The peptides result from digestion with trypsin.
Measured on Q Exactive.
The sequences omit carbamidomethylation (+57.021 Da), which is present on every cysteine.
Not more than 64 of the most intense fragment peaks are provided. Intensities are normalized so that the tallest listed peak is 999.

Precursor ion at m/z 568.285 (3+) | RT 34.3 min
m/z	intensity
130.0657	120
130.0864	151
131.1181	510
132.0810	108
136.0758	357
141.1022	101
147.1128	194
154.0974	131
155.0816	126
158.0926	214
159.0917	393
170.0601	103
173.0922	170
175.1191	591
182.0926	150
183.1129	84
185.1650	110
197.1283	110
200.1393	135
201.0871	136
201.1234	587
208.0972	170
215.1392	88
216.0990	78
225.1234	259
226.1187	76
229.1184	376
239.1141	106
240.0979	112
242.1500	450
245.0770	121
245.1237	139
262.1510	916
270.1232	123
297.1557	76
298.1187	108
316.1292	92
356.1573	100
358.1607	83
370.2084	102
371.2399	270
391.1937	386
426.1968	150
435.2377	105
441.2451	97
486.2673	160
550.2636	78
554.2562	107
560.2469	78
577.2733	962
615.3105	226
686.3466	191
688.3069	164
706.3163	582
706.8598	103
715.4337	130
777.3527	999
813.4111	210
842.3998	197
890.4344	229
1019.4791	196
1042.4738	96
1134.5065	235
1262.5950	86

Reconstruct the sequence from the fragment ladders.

Precursor neutral mass is 1701.833 Da (m/z 568.285, charge state 3+).

The y-ion series, read from the C-terminus, with a start of 19.018 (water plus a proton):
y1 175.1191: +156.1013 = R
y2 262.1510: +87.0319 = S
y3 391.1937: +129.0427 = E
y4 577.2733: +186.0796 = W
y5 706.3163: +129.0430 = E
y6 777.3527: +71.0364 = A
y7 890.4344: +113.0817 = L/I
y8 1019.4791: +129.0447 = E
y9 1134.5065: +115.0274 = D
y10 1262.5950: +128.0885 = K
From the final y ion to the full peptide (MH+): 440.25 = an unread stretch

b series, N-terminal end first, starting from the mass of a proton (1.007):
b2 242.1500: +241.1427 = possibly L/I + Q
b3 370.2084: +128.0584 = Q
b4 441.2451: +71.0367 = A
b? 813.4111: +372.1660 = tentatively W + W

Combined: {241.1427}QAKDELAEWESR. These steps give only the mass of each gap. Any L could be I.

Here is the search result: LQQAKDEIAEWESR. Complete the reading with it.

LQ accounts for the 241.1427 gap (calc. 241.143).
The whole peptide comes to 1701.832 Da, against 1701.833 measured.

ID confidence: firm, 99%
Fragment ions:
| m/z | ion |
|---|---|
| 158.0926 | y1-NH3 |
| 159.0917 | imm. W |
| 173.0922 | internal AE-CO |
| 175.1191 | y1 |
| 200.1393 | internal AK |
| 201.0871 | internal AE |
| 225.1234 | b2-NH3 |
| 242.1500 | b2 |
| 245.0770 | internal DE |
| 245.1237 | y2-NH3 |
| 262.1510 | y2 |
| 298.1187 | internal EW-H2O |
| 316.1292 | internal EW |
| 358.1607 | internal DEI |
| 370.2084 | b3 |
| 391.1937 | y3 |
| 441.2451 | b4 |
| 560.2469 | y4-NH3 |
| 577.2733 | y4 |
| 688.3069 | y5-H2O |
| 706.3163 | y5 |
| 777.3527 | y6 |
| 813.4111 | b7 |
| 890.4344 | y7 |
| 1019.4791 | y8 |
| 1134.5065 | y9 |
| 1262.5950 | y10 |